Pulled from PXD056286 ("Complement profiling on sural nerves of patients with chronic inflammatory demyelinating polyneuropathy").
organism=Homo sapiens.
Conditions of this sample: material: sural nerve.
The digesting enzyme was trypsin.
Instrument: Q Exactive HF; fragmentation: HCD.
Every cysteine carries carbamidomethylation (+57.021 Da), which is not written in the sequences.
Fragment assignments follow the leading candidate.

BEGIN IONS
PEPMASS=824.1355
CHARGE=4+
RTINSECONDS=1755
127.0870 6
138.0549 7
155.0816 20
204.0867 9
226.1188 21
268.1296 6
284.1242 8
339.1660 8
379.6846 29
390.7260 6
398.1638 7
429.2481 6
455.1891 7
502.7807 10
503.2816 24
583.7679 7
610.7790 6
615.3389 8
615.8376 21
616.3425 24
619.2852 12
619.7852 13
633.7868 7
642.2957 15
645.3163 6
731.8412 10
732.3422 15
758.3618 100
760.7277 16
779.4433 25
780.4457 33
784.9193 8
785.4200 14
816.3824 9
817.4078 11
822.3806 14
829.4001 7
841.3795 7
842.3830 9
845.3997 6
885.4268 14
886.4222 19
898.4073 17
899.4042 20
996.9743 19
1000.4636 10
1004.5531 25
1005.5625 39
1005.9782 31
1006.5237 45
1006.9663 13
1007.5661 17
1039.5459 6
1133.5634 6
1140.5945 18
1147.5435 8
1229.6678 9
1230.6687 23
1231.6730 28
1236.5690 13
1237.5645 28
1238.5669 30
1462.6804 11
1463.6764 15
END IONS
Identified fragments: 758.3618 -> y7, 379.6846 -> y7^2+, 829.4001 -> y8 +A, 886.4222 -> y9 +G, 1000.4636 -> y10 +N, 642.2957 -> y13^2+ +PGE, 996.9743 -> y21^2+, 885.4268 -> b20^2+, 1005.9782 -> b23^2+ +PGS, 1147.5435 -> b26^2+ +PGE, 822.3806 -> b28^3+ +NG, 633.7868 -> y13-NH3^2+, 816.3824 -> b9-NH3, 226.1188 -> AGP internal, 284.1242 -> GEP internal, 339.1660 -> PGSP internal, 455.1891 -> PGENG internal
Possible peptides:
1. GFSGLDGAKGDAGPAGPKGEPGSPGENGAPGQM[Oxidation]GPR (0.55)
2. anything else (0.45)